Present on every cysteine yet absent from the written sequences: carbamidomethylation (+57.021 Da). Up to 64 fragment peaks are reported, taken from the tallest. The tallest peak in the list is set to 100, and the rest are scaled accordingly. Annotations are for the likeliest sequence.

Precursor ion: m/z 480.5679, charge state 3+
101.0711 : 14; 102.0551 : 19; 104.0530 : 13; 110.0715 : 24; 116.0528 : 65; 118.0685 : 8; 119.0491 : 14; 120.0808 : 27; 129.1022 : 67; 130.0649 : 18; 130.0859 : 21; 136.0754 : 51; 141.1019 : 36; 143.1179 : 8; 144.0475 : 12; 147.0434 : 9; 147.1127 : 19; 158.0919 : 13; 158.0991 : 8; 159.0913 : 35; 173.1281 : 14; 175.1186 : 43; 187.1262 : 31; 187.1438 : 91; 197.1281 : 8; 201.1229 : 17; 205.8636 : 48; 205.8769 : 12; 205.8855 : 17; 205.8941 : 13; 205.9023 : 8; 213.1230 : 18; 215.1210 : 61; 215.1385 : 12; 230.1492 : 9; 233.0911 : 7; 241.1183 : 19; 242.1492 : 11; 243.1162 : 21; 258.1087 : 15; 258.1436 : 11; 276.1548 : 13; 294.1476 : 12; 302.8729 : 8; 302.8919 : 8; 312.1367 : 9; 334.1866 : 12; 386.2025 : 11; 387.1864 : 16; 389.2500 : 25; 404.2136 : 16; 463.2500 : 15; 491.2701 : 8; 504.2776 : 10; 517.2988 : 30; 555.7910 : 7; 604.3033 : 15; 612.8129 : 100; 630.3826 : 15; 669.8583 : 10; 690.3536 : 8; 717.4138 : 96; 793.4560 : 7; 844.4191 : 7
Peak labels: nothing assigned
Proposed peptide: no peptide assigned
Precursor neutral mass: 1438.682 Da

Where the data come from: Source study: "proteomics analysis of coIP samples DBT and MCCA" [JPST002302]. Sample organism: Mus musculus. Co-immunoprecipitation proteomics from mouse hearts to examine interaction partners of BCKDH complex component DBT and of MCCA in wild type versus mitolnc-deficient mice. Specific antibody pull-downs are compared with IgG control pull-downs, with three biological replicates per group, each analysed as several runs. Sample conditions: treatment: IgG control pull-down. Digestion enzyme: trypsin. Setup: Q Exactive, HCD.